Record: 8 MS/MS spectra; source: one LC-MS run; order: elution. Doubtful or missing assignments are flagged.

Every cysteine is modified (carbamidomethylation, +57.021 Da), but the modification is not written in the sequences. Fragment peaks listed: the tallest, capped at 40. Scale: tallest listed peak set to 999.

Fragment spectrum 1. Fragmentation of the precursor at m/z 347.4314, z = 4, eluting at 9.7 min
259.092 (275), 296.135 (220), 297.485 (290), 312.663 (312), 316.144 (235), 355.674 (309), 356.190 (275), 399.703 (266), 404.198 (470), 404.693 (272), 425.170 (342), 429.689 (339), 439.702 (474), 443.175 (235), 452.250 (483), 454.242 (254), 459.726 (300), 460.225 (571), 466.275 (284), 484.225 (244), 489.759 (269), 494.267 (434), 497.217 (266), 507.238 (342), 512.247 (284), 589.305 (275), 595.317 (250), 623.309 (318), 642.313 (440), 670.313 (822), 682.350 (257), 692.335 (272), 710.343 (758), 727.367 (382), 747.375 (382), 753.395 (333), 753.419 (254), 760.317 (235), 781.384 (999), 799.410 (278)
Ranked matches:
1) KRPEESAHAYAK: 90%
Annotation: internal SAH at 296.14, b6-NH3++ at 355.67, b7++ at 399.70, internal PEES at 443.18, y4+ at 452.25, b8-NH3++ at 459.73, b4-NH3+ at 494.27, internal RPEE at 512.25, y5+ at 589.31, b5-NH3+ at 623.31, b6-NH3+ at 710.34, b6+ at 727.37, y7+ at 747.38, b7-NH3+ at 781.38

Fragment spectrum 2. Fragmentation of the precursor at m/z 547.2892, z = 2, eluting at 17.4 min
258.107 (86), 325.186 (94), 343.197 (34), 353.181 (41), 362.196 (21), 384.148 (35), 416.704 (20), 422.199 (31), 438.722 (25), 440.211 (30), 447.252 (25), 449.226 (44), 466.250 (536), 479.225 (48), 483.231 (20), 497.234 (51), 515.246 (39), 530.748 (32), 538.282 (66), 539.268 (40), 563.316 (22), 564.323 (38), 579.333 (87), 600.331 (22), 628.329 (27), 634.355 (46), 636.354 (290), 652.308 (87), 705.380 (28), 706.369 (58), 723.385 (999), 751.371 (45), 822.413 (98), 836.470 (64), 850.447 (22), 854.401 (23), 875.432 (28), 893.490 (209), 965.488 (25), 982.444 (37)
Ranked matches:
1) EAGISGLPGHR: 99%
Annotation: b3+ at 258.11, internal GLPG at 325.19, b4-H2O+ at 353.18, y7++ at 362.20, b5-H2O+ at 440.21, y9++ at 447.25, y4-NH3+ at 449.23, y4+ at 466.25, b6-H2O+ at 497.23, b6+ at 515.25, prec-H2O++ at 538.28, y5+ at 579.33, a7+ at 600.33, b7+ at 628.33, y6+ at 636.35, y7-H2O+ at 705.38, y7+ at 723.39, y8+ at 836.47, y9+ at 893.49
Probable co-eluting peptide: ICAVGTTSMR (2+, m/z 548.27): y6+ at 652.31, y7+ at 751.37, y8+ at 822.41, y9+ at 982.44

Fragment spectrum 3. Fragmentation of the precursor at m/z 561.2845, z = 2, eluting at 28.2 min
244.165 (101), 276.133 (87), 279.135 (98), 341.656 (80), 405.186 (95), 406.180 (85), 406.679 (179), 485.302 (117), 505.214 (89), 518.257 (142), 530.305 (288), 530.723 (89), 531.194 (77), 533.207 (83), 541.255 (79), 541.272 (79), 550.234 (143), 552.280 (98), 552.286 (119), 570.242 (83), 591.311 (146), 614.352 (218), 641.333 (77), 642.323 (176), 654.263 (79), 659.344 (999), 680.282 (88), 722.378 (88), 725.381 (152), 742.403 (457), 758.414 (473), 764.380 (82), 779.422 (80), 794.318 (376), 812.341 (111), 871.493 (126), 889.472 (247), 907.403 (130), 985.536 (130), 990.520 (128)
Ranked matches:
1) MTFQELQPK: 99%
Annotation: y2+ at 244.17, y4+ at 485.30, internal FQEL at 518.26, prec-H2O++ at 552.28, y5+ at 614.35, y6-NH3+ at 725.38, y6+ at 742.40, y7+ at 889.47, y8+ at 990.52

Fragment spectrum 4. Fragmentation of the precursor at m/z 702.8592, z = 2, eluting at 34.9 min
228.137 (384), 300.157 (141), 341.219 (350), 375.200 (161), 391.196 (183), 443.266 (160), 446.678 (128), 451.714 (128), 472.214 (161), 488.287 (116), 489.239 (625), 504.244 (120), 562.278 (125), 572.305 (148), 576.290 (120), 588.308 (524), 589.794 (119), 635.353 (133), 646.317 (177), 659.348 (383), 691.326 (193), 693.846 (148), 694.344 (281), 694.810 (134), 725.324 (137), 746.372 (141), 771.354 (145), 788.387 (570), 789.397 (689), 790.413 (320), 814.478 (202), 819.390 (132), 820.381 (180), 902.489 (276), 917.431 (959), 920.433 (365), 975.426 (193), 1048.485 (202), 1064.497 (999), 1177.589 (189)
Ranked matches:
1) INIFEEAVNNNK: 99%
Annotation: b2+ at 228.14, internal EAV at 300.16, b3+ at 341.22, y3+ at 375.20, y4-NH3+ at 472.21, b4+ at 488.29, y4+ at 489.24, internal NIFE at 504.24, y5+ at 588.31, y11++ at 646.32, y6+ at 659.35, prec-H2O++ at 693.85, prec-NH3++ at 694.34, b6+ at 746.37, y7-NH3+ at 771.35, y7+ at 788.39, y8+ at 917.43, y9+ at 1064.50, y10+ at 1177.59

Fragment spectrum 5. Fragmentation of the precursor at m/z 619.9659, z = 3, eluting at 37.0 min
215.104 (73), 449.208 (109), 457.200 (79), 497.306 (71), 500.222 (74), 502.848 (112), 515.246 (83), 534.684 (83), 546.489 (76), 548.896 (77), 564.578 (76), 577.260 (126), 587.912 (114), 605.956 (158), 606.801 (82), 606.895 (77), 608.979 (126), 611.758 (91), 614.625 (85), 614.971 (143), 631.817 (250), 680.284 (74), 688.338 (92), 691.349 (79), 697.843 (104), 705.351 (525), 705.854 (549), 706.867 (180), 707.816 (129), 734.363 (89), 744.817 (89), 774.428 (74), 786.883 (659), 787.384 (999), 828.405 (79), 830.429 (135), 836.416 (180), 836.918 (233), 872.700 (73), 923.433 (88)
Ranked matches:
1) ADVYFFNTHQFINNK: 90%
Annotation: internal FNTH at 500.22, y10++ at 631.82, y11++ at 705.35, y11++ isotope at 705.85, y12++ at 786.88, y12++ isotope at 787.38, y13++ at 836.42, y13++ isotope at 836.92

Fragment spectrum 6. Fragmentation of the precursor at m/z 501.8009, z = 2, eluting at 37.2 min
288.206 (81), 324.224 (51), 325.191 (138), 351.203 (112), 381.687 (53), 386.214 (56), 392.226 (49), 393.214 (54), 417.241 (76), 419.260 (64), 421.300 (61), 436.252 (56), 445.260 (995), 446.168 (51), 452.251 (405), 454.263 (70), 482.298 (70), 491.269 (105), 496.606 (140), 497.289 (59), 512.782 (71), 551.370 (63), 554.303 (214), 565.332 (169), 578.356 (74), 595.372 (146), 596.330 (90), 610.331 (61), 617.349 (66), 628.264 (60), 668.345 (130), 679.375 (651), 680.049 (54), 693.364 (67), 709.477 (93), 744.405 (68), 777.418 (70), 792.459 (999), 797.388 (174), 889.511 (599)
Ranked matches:
1) LPLNITGFK: 99%
Annotation: b3+ at 324.22, y3+ at 351.20, y8-H2O++ at 436.25, y8++ at 445.26, y4+ at 452.25, y5+ at 565.33, y6+ at 679.38, y7+ at 792.46, y8+ at 889.51

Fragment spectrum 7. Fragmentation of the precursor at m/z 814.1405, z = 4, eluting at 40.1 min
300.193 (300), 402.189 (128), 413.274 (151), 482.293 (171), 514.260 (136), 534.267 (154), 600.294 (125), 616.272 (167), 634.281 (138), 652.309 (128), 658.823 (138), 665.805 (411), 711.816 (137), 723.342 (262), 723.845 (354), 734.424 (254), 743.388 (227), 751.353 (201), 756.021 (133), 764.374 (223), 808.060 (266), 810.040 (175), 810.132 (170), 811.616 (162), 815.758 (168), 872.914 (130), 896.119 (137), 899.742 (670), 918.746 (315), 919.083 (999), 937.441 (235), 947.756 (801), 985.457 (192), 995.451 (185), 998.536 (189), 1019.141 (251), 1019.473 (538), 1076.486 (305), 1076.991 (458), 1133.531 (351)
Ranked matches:
1) VVTISGPDGYIYDEEGISGEKIDHMLEMR: 45%
2) VVTLSGPDGYIYDEEGISGEKIDHMLEMR: 45%
Annotation under the best match: b3+ at 300.19, b4+ at 413.27, b5-H2O+ at 482.29, y12++ at 723.34, y12++ isotope at 723.85, y20+++ at 810.04, y15++ at 872.91, y23+++ at 899.74, y24+++ at 918.75, y24+++ isotope at 919.08, y16++ at 937.44, y25+++ at 947.76, y26+++ at 985.46, y27+++ at 1019.14, y27+++ isotope at 1019.47, y18++ at 1076.49, y18++ isotope at 1076.99

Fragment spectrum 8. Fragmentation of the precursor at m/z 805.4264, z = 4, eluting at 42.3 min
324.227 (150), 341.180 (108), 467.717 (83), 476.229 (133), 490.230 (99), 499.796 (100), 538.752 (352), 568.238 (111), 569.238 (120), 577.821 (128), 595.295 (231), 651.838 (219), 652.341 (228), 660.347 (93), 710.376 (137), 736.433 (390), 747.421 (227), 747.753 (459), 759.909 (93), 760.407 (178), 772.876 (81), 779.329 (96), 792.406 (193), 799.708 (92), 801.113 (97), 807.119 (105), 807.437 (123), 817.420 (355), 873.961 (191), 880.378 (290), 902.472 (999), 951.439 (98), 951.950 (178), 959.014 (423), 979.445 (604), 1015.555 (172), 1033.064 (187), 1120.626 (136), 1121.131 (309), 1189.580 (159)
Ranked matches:
1) DSEVHPNTVPIILGLDVTGSMGHIPHELIK: 90%
Annotation: internal PII at 324.23, b9++ at 490.23, b10++ at 538.75, b5+ at 568.24, b11++ at 595.30, b12++ at 651.84, b12++ isotope at 652.34, y13++ at 710.38, y6+ at 736.43, y21+++ at 747.42, y21+++ isotope at 747.75, y14++ at 759.91, b7+ at 779.33, y15++ at 817.42, y16++ at 873.96, b8+ at 880.38, y17++ at 902.47, y18++ at 959.01, b9+ at 979.45, y19++ at 1015.56, y21++ at 1120.63, y21++ isotope at 1121.13, b11+ at 1189.58

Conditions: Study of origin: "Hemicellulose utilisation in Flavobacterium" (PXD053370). The specimen is from Flavobacterium sp. F52. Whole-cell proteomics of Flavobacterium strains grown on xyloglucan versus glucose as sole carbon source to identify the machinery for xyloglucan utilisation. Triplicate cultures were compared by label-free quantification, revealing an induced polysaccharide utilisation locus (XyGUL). Sample conditions: material: whole cells; medium: minimal A medium with glucose. Peptides were produced with trypsin as the protease. These spectra were measured on Orbitrap Fusion.